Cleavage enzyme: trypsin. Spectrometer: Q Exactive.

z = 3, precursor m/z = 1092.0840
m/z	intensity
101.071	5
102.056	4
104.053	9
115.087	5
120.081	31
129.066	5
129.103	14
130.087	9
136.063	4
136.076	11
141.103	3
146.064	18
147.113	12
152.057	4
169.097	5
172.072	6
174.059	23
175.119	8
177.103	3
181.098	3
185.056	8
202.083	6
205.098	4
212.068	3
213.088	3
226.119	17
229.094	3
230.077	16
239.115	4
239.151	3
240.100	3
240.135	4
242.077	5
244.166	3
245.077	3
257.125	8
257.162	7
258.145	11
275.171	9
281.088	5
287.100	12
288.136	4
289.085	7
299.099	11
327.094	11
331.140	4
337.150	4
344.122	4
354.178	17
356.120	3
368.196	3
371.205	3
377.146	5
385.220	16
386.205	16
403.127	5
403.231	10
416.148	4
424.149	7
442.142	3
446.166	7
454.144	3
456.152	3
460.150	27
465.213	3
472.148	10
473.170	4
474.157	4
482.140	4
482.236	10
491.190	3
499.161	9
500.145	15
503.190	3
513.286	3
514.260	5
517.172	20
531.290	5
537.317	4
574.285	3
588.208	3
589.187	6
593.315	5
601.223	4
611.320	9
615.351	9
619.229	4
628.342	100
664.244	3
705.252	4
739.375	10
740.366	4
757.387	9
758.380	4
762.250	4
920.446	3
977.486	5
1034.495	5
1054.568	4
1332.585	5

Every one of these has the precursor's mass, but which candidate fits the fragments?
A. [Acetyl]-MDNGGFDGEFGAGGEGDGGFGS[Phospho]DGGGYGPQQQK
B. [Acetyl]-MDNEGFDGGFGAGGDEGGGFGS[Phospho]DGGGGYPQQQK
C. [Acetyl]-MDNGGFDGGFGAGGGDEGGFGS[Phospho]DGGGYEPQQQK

Answer: C

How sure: 99%
Ion assignments: 101.071 Q immonium | 102.056 E immonium | 104.053 M immonium | 120.081 F immonium | 129.066 internal GA | 129.103 y_1-H2O | 130.087 y_1-NH3 | 136.076 Y immonium | 146.064 a_1 | 147.113 y_1 | 172.072 internal NG | 174.059 b_1 | 177.103 internal GF-CO | 202.083 internal DN-CO | 205.098 internal GF | 226.119 internal PQ | 229.094 internal NGG | 230.077 internal DN | 245.077 internal DE | 257.125 internal QQ | 257.162 y_2-H2O | 258.145 y_2-NH3 | 275.171 y_2 | 287.100 internal DNG | 289.085 b_2 | 344.122 internal DNGG | 354.178 internal PQQ | 377.146 internal GGFD | 385.220 y_3-H2O | 386.205 y_3-NH3 | 403.127 b_3 | 403.231 y_3 | 442.142 b_4-H2O | 460.150 b_4 | 482.236 internal PQQQ | 499.161 b_5-H2O | 500.145 b_5-NH3 | 514.260 y_4-NH3 | 517.172 b_5 | 531.290 y_4 | 611.320 y_5-NH3 | 628.342 y_5 | 664.244 b_6 | 739.375 y_6-H2O | 740.366 y_6-NH3 | 757.387 y_6 | 762.250 b_7-NH3 | 920.446 y_7 | 977.486 y_8 | 1034.495 y_9 | 1332.585 y_13-H3PO4